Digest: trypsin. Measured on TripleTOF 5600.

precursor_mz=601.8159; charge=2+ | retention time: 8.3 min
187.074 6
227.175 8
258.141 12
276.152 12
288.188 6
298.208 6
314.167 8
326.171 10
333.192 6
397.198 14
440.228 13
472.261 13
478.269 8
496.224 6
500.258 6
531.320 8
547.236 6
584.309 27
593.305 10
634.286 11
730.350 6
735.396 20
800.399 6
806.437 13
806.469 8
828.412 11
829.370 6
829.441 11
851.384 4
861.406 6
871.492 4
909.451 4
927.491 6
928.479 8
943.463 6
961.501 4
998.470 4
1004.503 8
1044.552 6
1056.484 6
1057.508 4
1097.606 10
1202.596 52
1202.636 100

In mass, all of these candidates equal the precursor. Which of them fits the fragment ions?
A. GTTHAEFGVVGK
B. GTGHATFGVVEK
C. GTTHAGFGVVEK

C, i.e. GTTHAGFGVVEK.

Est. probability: 99%
Peak labels: 258.141 y(2)-H2O, 276.152 y(2), 472.261 y(9)++, 531.320 y(5), 593.305 precursor-NH3++, 735.396 y(7), 806.437 y(8), 828.412 b(9), 909.451 b(10)-H2O, 1044.552 y(10)